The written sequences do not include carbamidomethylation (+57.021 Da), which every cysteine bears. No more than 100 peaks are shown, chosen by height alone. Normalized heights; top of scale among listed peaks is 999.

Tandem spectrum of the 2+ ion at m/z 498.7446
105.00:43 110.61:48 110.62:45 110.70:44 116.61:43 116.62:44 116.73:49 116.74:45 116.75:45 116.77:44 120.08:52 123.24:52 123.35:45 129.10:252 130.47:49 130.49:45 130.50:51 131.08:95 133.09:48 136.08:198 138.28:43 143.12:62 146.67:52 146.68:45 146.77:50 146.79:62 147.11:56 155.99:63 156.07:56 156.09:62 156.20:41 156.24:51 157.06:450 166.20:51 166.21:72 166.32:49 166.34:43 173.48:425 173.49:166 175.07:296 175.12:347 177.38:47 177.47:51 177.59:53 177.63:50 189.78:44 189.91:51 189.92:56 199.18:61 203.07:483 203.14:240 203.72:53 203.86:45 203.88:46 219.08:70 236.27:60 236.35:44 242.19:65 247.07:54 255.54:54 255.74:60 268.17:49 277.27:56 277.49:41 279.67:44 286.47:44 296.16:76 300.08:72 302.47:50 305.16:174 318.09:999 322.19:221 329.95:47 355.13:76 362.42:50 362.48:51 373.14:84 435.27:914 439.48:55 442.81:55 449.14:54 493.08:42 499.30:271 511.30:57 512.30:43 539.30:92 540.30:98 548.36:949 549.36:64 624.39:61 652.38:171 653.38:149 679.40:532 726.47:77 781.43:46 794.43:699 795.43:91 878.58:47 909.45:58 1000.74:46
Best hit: SDDMIIFR
Est. probability: 99%
Next best: none in contention
PTMs: none; Chemical formula: C43H69N11O14S; Calculated mass: 995.4746 Da; Error: +0.0 ppm; Bonds covered: 7 of 7; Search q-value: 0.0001; Protein match: Phenylacetate-coenzyme A ligase (paaK-1, Q72ES9); Residues: 327-334; Taxon: Nitratidesulfovibrio vulgaris; Order not fixed by the main ion series: none
Ions assigned: y1 = 175.12; y2 = 322.19; y3 = 435.27; y4 = 548.36; y5 = 679.40; y6 = 794.43; y7 = 909.45; b2 = 203.07; b3 = 318.09; b4 = 449.14; y2-NH3 = 305.16; b3-H2O = 300.08; a2 = 175.07; internal DM-CO = 219.08; internal DM = 247.07; imm. F = 120.08; y4 M+1 = 549.36; y6 M+1 = 795.43

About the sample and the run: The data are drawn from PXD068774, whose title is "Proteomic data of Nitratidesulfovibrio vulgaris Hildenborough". Sample species: Nitratidesulfovibrio vulgaris str. Hildenborough. Sample details: strain: Hildenborough DSM 644; material: whole cell pellet; treatment: no sulfamethoxazole; dose: 0 µM; medium: hydrogen, acetate, sulfate; time: day 31, late stationary phase; extract: tryptic digest of crude extract. The peptides come from proteins digested with trypsin. The instrument was Orbitrap Fusion, and the fragmentation method was HCD.